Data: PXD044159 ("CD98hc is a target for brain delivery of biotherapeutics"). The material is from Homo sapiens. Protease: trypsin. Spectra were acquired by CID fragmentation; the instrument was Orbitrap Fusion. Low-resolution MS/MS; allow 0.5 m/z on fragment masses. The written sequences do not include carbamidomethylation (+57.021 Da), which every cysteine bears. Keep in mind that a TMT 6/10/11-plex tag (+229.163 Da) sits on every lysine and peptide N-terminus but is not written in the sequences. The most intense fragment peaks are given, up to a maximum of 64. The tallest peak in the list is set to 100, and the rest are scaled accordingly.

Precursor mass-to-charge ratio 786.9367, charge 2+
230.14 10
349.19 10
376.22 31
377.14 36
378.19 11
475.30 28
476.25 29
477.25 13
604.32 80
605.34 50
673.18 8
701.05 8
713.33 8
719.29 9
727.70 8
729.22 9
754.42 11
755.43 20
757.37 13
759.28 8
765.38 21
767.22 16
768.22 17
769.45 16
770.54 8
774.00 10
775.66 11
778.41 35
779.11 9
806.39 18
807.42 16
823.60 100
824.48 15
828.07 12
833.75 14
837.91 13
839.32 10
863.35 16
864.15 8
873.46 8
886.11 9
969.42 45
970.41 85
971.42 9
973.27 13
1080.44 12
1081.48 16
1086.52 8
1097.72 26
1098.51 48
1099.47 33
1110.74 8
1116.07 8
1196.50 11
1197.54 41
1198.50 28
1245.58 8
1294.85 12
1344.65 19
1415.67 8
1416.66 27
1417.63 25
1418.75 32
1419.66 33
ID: FVQYSDEVK - 0.99
Calculated mass: 1571.8601 Da | Precursor error: -0.8 ppm | Explained intensity: 36% | Bonds covered: 7 of 8 | Species: Homo sapiens | Neutral mass: 1571.859 Da
Matched peaks: 376.22 y1, 475.30 y2, 719.29 y4, 806.39 y5, 969.42 y6, 1196.50 y8, 377.14 b1, 476.25 b2, 1098.51 b7, 1197.54 b8, 1081.48 b7-NH3, 349.19 a1, 604.32 y3 or b3, 1080.44 b7-H2O or y7-NH3, 378.19 b1 13C, 1099.47 b7 13C, 1198.50 b8 13C